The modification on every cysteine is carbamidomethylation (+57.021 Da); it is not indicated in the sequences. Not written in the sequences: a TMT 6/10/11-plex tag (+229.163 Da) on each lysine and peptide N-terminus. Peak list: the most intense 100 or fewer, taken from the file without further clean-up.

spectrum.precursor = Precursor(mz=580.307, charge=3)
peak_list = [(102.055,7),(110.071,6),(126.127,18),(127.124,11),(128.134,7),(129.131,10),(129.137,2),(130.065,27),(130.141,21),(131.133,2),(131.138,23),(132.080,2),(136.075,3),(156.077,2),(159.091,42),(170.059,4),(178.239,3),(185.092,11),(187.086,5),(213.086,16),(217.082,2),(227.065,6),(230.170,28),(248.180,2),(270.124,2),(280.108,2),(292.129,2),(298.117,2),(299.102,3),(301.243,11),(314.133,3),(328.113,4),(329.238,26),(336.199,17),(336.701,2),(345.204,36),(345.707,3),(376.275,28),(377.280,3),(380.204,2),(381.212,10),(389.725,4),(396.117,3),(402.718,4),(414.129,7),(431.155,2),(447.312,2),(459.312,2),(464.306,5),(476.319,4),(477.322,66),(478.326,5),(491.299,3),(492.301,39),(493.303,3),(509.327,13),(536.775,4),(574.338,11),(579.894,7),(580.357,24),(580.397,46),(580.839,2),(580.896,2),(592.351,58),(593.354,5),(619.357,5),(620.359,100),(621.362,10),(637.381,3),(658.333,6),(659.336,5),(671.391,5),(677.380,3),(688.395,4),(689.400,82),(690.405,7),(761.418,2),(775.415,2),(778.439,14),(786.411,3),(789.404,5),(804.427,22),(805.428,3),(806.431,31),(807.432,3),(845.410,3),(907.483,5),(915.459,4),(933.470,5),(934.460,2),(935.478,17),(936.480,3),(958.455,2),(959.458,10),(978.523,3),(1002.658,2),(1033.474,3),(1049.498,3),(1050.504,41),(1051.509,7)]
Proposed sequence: VYQWEDPDTK
Est. probability: 99%
Modified residues: only the fixed ones
Elemental formula: C74[13C]8H121N15[15N]2O24
Cleavages seen: 9 of 9
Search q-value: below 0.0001
Protein: Fatty acid synthase (FASN, A0ABI7YDG3)
Species: Felis catus
Order taken from the database: none
Peak annotations:
mz,ion
620.359,b3
689.400,y4
477.322,y2
592.351,y3
159.091,immonium W
1050.504,b6
492.301,b2
345.204,y4^2+
806.431,b4
376.275,y1
230.170,intact tag
329.238,b1
131.138,reporter ion
804.427,y5
130.141,reporter ion
126.127,reporter ion
935.478,b5
336.199,y4-18^2+
213.086,DP internal
778.439,a4
127.124,reporter ion
301.243,a1
574.338,y3-18
185.092,DP-28 internal
129.131,reporter ion
621.362,b3 iso1
1051.509,b6 iso1
128.134,reporter ion
690.405,y4 iso1
102.055,immonium E
671.391,y4-18
789.404,b4-17
907.483,a5
933.470,y6
478.326,y2 iso1
593.354,y3 iso1
464.306,a2
402.718,y5^2+
328.113,DPD internal
915.459,y6-18
345.707,y4^2+ iso1
805.428,y5 iso1
136.075,immonium Y
936.480,b5 iso1
807.432,b4 iso1
314.133,PDT internal
786.411,y5-18
493.303,b2 iso1
1033.474,b6-17
377.280,y1 iso1
431.155,WED internal
292.129,YQ internal
459.312,y2-18
336.701,y4-18^2+ iso1
129.137,reporter ion
217.082,DT internal
131.133,reporter ion

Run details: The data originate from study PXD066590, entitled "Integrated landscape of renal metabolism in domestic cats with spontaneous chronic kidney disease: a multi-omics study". The sample comes from Felis catus. Sample conditions: material: kidney cortex. Protein digestion was performed with trypsin. Data were collected on Orbitrap Fusion Lumos.